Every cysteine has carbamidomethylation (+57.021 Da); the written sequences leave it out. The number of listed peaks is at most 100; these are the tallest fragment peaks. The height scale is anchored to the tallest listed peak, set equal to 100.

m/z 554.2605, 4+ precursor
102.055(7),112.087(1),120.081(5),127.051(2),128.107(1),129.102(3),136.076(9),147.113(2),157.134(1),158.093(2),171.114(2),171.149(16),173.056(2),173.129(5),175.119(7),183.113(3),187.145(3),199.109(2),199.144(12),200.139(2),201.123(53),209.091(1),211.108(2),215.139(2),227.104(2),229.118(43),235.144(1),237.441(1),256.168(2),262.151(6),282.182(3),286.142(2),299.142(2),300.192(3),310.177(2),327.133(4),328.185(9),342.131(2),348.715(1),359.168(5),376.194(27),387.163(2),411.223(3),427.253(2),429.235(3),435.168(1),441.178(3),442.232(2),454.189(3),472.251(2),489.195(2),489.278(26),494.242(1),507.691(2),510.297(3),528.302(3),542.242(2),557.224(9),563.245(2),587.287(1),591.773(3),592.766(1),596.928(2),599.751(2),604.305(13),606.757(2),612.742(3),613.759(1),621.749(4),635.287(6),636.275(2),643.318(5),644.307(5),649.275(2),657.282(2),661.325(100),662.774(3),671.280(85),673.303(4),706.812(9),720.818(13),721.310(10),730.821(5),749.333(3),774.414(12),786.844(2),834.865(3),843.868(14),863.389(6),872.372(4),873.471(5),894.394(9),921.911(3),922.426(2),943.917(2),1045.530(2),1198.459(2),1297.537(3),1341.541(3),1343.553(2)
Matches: {"VEVMTPEDHMGDVIGDLNSR": 0.98}
PTMs: none
Chemical formula: C91H148N26O34S2
Calculated monoisotopic mass: 2213.0093 Da
Matched intensity: 67%
Bonds covered: 12 of 19
Observed mass: 2213.013 Da
Fragment assignments: y1 175.12; y2 262.15; y3 376.19; y4 489.28; y5 604.31; y6 661.33; y7 774.41; y8 873.47; y10 1045.53; y17(2+) 943.92; b2 229.12; b3 328.19; b11(2+) 613.76; b12 1341.54; b12(2+) 671.28; b13(2+) 720.82; b16(2+) 863.39; y1-17 158.09; y3-17 359.17; y4-17 472.25; y5-17 587.29; y6-18 643.32; y6-17 644.31; b2-18 211.11; b3-18 310.18; a2 201.12; a3 300.19; internal IG 171.11; internal GD 173.06; internal TP 199.11; internal PE-18 209.09; internal PE 227.10; internal IGD 286.14; internal PED 342.13; imm(E) 102.06; imm(R-17) 112.09

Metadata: Enzymatic digestion was performed using trypsin. Spectra were recorded on Orbitrap Exploris 480 using HCD fragmentation.